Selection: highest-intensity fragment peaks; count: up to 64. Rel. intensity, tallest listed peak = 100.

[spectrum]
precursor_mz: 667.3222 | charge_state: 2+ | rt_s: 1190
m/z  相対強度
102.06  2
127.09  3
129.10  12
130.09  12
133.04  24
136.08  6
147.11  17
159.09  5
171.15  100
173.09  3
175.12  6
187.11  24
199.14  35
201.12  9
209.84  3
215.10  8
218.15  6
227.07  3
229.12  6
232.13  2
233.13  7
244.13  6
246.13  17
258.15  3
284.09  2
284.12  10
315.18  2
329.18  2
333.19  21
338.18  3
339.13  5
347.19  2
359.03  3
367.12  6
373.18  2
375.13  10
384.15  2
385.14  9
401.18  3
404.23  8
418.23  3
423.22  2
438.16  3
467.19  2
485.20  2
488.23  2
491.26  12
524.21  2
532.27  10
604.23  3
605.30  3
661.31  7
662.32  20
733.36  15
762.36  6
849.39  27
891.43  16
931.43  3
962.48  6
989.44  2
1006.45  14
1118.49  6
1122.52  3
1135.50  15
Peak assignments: 147.11 y1 +K; 333.19 y2 +W; 404.23 y3 +A; 491.26 y4 +S; 605.30 y5 +N; 662.32 y6 +G; 733.36 y7 +A; 891.43 y9 +GT; 1006.45 y10 +D; 1135.50 y11 +E; 199.14 b2 +VV; 129.10 y1-18; 130.09 y1-17; 315.18 y2-18; 171.15 a2; 173.09 int. TA; 201.12 int. VE-28; 229.12 int. VE; 102.06 E immonium; 159.09 W immonium
First choice: VVEDGTAGNSAWK - 0.99
Mass error: -0.9 ppm | Cleavages seen: 10 of 12 | Organism: Phaeodactylum tricornutum | Observed mass: 1332.630 Da | Order not fixed by the main ion series: G5-T6

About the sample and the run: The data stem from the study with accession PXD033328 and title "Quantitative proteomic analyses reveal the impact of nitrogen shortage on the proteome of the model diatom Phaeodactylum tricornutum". This sample is of Phaeodactylum tricornutum origin. The proteins had been digested by trypsin. MS2 spectra: HCD, acquired on Q Exactive HF.